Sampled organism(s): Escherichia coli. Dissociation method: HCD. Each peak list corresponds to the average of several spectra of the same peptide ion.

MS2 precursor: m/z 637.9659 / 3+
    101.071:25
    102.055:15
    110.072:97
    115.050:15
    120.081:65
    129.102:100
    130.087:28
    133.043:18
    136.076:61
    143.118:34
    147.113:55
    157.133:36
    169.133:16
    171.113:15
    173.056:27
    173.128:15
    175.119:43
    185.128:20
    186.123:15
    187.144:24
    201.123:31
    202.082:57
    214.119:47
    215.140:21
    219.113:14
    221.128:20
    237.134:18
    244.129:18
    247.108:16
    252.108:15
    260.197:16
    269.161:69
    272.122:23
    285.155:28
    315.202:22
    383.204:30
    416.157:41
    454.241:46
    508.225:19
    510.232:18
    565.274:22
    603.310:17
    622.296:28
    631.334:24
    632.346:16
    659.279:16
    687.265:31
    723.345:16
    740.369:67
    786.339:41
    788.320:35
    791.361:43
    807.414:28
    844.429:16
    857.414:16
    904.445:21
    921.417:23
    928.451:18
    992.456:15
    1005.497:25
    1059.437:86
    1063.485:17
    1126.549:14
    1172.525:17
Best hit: DGVDYHVSADLTGQANHL
P(correct): 99%
Alternative assignments: n/a
Mods: none; Formula: C81H122N24O30; Cleavages seen: 8 of 17; Protein match: Fructose-bisphosphate aldolase class 1 (fbaB, P0A991); Species: Escherichia coli
Fragment annotation:
mz,ion
101.071,imm. Q
110.072,imm. H
136.076,imm. Y
173.056,b2
219.113,y4-NH3^2
244.129,a3
269.161,y2
272.122,b3
383.204,y3
416.157,internal DYH
454.241,y4
565.274,y5-NH3
622.296,y6-NH3
723.345,y7-NH3
740.369,y7
786.339,b7
1059.437,b10
1126.549,y11
1172.525,b11